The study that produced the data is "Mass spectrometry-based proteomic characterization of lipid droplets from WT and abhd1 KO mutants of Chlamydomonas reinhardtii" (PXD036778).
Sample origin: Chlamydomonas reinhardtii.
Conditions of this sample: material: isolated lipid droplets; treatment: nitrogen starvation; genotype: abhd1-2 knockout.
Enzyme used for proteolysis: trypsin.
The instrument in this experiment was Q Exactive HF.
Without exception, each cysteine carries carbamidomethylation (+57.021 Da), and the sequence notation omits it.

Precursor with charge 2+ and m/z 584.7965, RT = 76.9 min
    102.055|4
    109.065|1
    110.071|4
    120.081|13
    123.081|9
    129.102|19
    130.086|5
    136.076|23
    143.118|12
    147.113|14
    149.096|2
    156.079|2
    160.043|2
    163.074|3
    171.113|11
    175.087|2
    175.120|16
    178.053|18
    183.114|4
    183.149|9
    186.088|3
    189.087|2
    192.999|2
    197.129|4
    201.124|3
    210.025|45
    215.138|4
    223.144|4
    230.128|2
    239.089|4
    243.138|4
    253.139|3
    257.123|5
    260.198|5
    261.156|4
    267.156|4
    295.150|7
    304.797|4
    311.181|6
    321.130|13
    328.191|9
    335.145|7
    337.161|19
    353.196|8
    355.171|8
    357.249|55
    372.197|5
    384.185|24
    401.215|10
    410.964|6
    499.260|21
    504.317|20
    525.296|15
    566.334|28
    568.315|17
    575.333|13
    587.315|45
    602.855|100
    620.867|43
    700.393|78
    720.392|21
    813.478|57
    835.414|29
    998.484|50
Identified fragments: imm E (102.055), imm F (120.081), y(1)-H2O (129.102), y(1)-NH3 (130.086), imm Y (136.076), a(2) (143.118), y(1) (147.113), b(2) (171.113), y(2) (260.198), y(3) (357.249), y(4) (504.317), y(6) (720.392), y(7) (835.414), y(8) (998.484)
Match: VAYDSEFPIK, confident
Mods: none
Molecular formula: C55H81N11O17
Error: -2.3 ppm
Share of listed intensity explained: 28%
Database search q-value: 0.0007
Organism: Chlamydomonas reinhardtii
Neutral mass: 1167.578 Da
Residues the ladder does not order: V1-A2, S5-E6